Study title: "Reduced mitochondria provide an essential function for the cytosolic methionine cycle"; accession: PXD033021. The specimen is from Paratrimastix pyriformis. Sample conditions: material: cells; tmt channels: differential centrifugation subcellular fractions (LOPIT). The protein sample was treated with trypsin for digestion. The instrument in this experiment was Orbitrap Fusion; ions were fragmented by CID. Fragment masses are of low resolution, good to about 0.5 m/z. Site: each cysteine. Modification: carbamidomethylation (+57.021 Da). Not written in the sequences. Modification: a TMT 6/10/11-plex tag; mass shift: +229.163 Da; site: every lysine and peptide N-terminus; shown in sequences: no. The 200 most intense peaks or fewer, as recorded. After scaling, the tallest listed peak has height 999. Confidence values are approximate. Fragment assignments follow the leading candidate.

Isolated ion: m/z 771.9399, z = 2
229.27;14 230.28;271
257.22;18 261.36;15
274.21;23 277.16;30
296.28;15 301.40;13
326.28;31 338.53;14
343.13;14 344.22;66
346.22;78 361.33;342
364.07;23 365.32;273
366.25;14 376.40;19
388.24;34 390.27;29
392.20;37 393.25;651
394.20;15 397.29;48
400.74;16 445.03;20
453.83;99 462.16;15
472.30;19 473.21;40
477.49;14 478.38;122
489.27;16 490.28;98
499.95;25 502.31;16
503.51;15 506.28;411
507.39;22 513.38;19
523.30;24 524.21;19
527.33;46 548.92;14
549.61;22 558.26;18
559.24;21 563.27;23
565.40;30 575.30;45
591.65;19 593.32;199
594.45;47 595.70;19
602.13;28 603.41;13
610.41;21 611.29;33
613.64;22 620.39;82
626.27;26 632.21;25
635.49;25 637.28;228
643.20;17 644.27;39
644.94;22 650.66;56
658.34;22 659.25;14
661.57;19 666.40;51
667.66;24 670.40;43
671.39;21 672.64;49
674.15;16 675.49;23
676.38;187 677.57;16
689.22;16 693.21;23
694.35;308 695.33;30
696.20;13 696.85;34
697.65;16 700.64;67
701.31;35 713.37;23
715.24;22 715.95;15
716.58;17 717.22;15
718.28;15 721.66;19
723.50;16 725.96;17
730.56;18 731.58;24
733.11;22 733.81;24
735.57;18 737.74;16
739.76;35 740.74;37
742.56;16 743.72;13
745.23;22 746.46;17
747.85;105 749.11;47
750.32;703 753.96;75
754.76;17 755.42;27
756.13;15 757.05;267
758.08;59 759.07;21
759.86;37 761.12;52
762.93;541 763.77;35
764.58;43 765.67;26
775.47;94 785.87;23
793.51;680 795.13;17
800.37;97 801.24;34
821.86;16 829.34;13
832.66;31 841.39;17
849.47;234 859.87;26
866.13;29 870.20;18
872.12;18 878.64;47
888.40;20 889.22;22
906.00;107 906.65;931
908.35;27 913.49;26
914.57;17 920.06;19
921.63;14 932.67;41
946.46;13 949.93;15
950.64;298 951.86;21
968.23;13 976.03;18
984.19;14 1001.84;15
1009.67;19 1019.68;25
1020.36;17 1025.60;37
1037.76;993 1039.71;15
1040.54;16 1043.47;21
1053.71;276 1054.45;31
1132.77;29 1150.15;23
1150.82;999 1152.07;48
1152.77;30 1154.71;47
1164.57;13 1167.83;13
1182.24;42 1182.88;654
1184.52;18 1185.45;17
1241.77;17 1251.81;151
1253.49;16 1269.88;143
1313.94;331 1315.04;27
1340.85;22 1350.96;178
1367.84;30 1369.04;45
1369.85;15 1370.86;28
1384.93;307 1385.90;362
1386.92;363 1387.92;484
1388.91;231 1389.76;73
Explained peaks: 274.21 y2; 344.22 y3-NH3; 361.33 y3; 365.32 a1; 393.25 b1; 394.20 b1 isotope; 478.38 a2; 490.28 y4; 506.28 b2; 507.39 b2 isotope; 565.40 a3; 575.30 b3-H2O; 593.32 b3; 594.45 b3 isotope; 620.39 y5-NH3; 637.28 y5; 666.40 a4; 676.38 b4-H2O; 677.57 b4-H2O isotope; 694.35 b4; 695.33 b4 isotope; 750.32 y6; 762.93 precursor-H2O++; 775.47 b5-H2O; 793.51 b5; 849.47 y7; 906.65 b6; 950.64 y8; 1019.68 y9-H2O; 1037.76 y9; 1053.71 b7; 1132.77 y10-H2O; 1150.82 y10; 1182.88 b8; 1251.81 b9-H2O; 1269.88 b9; 1350.96 b10-H2O
Interpretation: YLSTVLFESVR
Confidence: very strong, 99%
Modifications: only the fixed ones
Precursor mass error: -0.3 ppm
Share of listed intensity explained: 60%
Source protein: Cysteine synthase (PAPYR_5938, A0ABQ8UGJ7)
Residues: 390-400
Protein's organism: Paratrimastix pyriformis